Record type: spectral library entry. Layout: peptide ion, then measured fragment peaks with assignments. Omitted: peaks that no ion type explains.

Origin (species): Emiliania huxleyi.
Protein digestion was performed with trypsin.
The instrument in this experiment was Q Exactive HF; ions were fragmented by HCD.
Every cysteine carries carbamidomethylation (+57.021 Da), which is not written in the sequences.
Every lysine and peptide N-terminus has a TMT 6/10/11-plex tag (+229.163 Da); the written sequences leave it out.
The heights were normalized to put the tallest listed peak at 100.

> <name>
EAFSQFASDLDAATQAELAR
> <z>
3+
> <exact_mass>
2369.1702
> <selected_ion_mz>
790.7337
Product m/z	Rel. Int.	ion
101.071	3	Q immonium
120.081	100	F immonium
141.066	3	internal-AS-18
155.082	5	internal-AT-18
158.093	7	y1-17
159.077	5	internal-AS
173.092	3	internal-AT
175.119	25	y1
187.072	4	internal-DA
191.118	6	internal-AF-28
198.088	7	internal-SQ-18
201.124	10	internal-DL-28
203.067	3	internal-SD
212.103	4	internal-TQ-18
216.098	4	internal-SQ
219.113	4	internal-AF
229.119	10	internal-DL
230.114	4	internal-TQ
230.171	40	cleaved tag
246.156	12	y2
314.171	4	internal-AEL
331.218	4	a1
359.213	14	b1
359.240	14	y3
430.250	24	b2
488.283	6	y4
549.324	3	a3
559.320	11	y5
577.319	24	b3
646.341	8	b4-18
664.349	9	b4
687.379	4	y6
764.414	3	a5
774.398	6	b5-18
788.427	7	y7
792.410	32	b5
859.464	6	y8
930.503	4	y9
939.478	6	b6
1010.516	3	b7
Assignment confidence: 99%

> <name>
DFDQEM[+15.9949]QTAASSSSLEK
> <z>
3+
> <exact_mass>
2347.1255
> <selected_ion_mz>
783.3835
Product m/z	Rel. Int.	ion
101.071	7	Q immonium
145.097	6	internal-TA-28
173.092	9	internal-TA
212.103	32	internal-QT-18
230.114	7	internal-QT
230.170	100	cleaved tag
259.075	15	internal-EM[+15.9949]-18
276.101	7	internal-M[+15.9949]Q
277.086	7	internal-EM[+15.9949]
345.197	17	b1
376.276	95	y1
487.308	16	y2-18
492.266	13	b2
505.319	75	y2
607.293	71	b3
618.403	23	y3
705.435	16	y4
735.351	28	b4
792.467	11	y5
864.394	39	b5
879.500	7	y6
947.432	9	b6-64
966.531	6	y7
1011.430	15	b6
Assignment confidence: 99%